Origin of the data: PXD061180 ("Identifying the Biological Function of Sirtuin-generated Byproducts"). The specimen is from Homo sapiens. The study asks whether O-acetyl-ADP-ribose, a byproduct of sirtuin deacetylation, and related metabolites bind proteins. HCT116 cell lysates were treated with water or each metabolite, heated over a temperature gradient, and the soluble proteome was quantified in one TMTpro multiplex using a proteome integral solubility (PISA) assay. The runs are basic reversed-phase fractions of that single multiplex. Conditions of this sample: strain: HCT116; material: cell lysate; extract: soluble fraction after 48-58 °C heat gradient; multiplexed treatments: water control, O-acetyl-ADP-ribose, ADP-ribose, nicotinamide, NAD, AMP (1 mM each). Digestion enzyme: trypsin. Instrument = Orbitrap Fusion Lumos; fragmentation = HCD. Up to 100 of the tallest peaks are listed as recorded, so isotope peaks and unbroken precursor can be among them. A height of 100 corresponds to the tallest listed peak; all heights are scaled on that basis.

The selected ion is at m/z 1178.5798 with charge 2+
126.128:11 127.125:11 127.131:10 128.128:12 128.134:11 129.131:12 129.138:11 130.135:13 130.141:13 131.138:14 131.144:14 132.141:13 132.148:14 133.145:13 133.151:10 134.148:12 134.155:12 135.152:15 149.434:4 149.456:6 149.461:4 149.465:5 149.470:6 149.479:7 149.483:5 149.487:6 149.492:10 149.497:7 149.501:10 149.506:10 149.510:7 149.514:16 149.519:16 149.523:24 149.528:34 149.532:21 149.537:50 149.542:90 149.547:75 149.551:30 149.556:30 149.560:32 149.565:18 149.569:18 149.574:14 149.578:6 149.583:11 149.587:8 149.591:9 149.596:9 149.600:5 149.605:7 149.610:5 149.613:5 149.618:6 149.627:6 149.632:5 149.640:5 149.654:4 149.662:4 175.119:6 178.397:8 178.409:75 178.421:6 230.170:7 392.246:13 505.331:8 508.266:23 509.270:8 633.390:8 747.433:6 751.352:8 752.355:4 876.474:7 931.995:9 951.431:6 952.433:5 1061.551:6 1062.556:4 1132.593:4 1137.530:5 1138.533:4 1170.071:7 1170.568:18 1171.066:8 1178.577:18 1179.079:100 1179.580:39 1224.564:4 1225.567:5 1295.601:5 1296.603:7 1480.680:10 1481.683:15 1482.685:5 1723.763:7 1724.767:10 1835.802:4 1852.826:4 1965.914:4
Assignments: 175.12 = y1, 508.27 = y3, 751.35 = y5, 951.43 = y7, 1137.53 = y9, 1224.56 = y10, 1295.60 = y11, 1480.68 = y13, 1723.76 = y15, 392.25 = b1, 505.33 = b2, 633.39 = b3, 747.43 = b4, 876.47 = b5, 1061.55 = b7, 1132.59 = b8, 1170.07 = precursor-NH3++, 1178.58 = precursor++, 126.13 = tag reporter, 127.13 = tag reporter, 127.13 = tag reporter, 128.13 = tag reporter, 128.13 = tag reporter, 129.13 = tag reporter, 129.14 = tag reporter, 130.14 = tag reporter, 130.14 = tag reporter, 131.14 = tag reporter, 131.14 = tag reporter, 132.14 = tag reporter, 132.15 = tag reporter, 133.15 = tag reporter, 133.15 = tag reporter, 134.15 = tag reporter, 134.16 = tag reporter, 135.15 = tag reporter, 509.27 = y3 13C, 752.36 = y5 13C, 952.43 = y7 13C, 1062.56 = b7 13C, 1138.53 = y9 13C, 1170.57 = precursor-NH3++ 13C, 1171.07 = precursor-NH3++ 13C2, 1225.57 = y10 13C, 1296.60 = y11 13C, 1481.68 = y13 13C, 1482.69 = y13 13C2, 1724.77 = y15 13C
Plausible peptides:
  (tmtpro)-SLQNEGQASSVAEQDFWR - probable
Mods: a TMTpro tag on the N-terminus
Elemental formula: C95[13C]7H155N27[15N]2O35
Monoisotopic mass: 2355.1416 Da
Error: +1.5 ppm
Cleavages seen: 12 of 17
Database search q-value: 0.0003
Source protein: TRAF-type zinc finger domain-containing protein 1 (TRAFD1, O14545)
Species: Homo sapiens
Measured neutral mass: 2355.145 Da
Specificity: one end was not made by the enzyme